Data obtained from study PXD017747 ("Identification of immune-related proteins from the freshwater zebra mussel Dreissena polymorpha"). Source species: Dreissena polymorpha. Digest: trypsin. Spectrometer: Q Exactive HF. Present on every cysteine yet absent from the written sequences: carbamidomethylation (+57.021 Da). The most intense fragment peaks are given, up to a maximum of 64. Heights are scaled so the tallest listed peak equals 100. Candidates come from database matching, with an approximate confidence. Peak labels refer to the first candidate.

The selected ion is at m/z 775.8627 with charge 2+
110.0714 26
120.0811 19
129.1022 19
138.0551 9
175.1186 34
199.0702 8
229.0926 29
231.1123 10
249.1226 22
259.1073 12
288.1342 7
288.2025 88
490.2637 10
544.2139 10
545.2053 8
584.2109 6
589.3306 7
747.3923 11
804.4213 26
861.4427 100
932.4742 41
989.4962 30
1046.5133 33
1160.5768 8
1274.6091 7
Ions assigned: y1 = 175.1186 | y2 = 288.2025 | y4 = 490.2637 | y5 = 589.3306 | y7 = 747.3923 | y8 = 804.4213 | y9 = 861.4427 | y10 = 932.4742 | y11 = 989.4962 | y12 = 1046.5133 | y13 = 1160.5768 | y15 = 1274.6091 | b2-18 = 259.1073 | b6-18 = 544.2139 | b6-17 = 545.2053 | a2 = 249.1226 | int(GGN) = 229.0926 | F immonium = 120.0811
Candidates: {"EFGGNGGAGGGTVSDLR": "99%"}
PTMs: none
Chemical formula: C63H99N21O25
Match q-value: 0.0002
Taxon: Dreissena polymorpha
Measured neutral mass: 1549.711 Da